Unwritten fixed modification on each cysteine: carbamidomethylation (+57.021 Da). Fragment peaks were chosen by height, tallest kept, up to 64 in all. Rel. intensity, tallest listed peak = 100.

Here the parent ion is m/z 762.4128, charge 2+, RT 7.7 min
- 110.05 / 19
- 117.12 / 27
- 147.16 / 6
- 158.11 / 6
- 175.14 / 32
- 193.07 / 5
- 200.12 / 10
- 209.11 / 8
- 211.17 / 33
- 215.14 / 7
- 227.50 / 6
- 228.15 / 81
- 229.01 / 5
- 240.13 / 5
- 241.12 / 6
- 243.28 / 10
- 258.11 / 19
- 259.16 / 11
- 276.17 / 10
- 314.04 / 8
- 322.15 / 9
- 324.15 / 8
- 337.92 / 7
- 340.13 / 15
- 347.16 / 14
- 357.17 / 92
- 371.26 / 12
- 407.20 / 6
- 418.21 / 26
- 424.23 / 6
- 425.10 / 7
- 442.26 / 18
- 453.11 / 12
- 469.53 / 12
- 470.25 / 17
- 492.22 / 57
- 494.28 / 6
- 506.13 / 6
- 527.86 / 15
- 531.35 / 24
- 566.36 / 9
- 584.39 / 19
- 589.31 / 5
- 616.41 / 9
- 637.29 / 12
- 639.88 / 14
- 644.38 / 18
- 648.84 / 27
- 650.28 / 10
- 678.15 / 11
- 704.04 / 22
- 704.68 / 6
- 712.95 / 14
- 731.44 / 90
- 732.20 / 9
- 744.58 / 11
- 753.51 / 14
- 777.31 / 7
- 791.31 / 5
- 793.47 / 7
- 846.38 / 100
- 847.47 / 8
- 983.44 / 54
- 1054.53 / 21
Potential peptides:
1. VQELAHDSLIAATR - 99%
Calculated monoisotopic mass: 1522.8104 Da
Precursor mass error: +0.5 ppm
Share of listed intensity explained: 77%
Backbone bonds with an ion: 13 of 13
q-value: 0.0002
Residues the ladder does not order: none
Fragment assignments: {"y8": 846.38, "b3": 357.17, "y7": 731.44, "b2": 228.15, "y9^2": 492.22, "y9": 983.44, "b2-NH3": 211.17, "y1": 175.14, "y12^2": 648.84, "y4": 418.21, "y5": 531.35, "y13-H2O^2": 704.04, "y10": 1054.53, "y2-H2O": 258.11, "imm. H": 110.05, "y11^2": 584.39, "y6": 644.38, "a4": 442.26, "b4": 470.25, "b3-NH3": 340.13, "y10^2": 527.86, "y12-H2O^2": 639.88, "precursor-H2O^2": 753.51, "y13^2": 712.95, "y3": 347.16, "y2": 276.17, "a2": 200.12, "a6": 650.28, "y8+i": 847.47, "b7": 793.47, "y1-NH3": 158.11, "b11^2": 589.31}

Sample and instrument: Protein cleavage by trypsin. MS instrument: Orbitrap Fusion Lumos. Expect fragment mass errors of up to 0.5 m/z.